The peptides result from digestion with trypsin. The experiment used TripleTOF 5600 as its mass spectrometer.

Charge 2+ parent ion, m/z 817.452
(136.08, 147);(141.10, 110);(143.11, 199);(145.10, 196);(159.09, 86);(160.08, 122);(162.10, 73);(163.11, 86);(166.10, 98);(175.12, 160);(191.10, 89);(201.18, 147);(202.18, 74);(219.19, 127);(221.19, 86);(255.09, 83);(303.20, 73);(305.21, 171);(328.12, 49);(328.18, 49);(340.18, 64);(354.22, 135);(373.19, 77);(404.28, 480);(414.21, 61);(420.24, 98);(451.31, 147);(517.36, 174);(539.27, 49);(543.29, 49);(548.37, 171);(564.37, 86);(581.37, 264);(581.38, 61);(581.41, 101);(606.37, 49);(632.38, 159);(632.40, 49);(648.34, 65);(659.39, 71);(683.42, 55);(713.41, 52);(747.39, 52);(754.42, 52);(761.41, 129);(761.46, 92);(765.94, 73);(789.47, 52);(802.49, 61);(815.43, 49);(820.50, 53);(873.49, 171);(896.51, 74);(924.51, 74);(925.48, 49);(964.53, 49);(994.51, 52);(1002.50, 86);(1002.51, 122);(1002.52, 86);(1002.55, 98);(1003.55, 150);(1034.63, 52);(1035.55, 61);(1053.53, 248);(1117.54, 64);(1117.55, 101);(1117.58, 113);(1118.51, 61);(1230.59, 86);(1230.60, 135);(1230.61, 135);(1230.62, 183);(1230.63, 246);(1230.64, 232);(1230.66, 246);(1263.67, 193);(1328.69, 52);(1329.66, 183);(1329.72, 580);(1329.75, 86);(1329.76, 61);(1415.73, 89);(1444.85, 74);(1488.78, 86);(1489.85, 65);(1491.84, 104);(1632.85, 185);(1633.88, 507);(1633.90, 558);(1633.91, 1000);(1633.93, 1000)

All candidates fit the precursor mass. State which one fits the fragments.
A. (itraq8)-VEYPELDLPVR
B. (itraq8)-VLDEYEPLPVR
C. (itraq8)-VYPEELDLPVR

Answer: B ((itraq8)-VLDEYEPLPVR).

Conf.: near certain
Fragment annotation: 136.08 -> imm Y, 175.12 -> y1, 354.22 -> y3-NH3, 404.28 -> b1, 517.36 -> b2, 581.37 -> y5, 632.40 -> b3, 873.49 -> y7, 924.51 -> b5, 1002.52 -> y8, 1035.55 -> b6-H2O, 1053.53 -> b6, 1117.55 -> y9, 1230.64 -> y10, 1263.67 -> b8, 1633.90 -> parent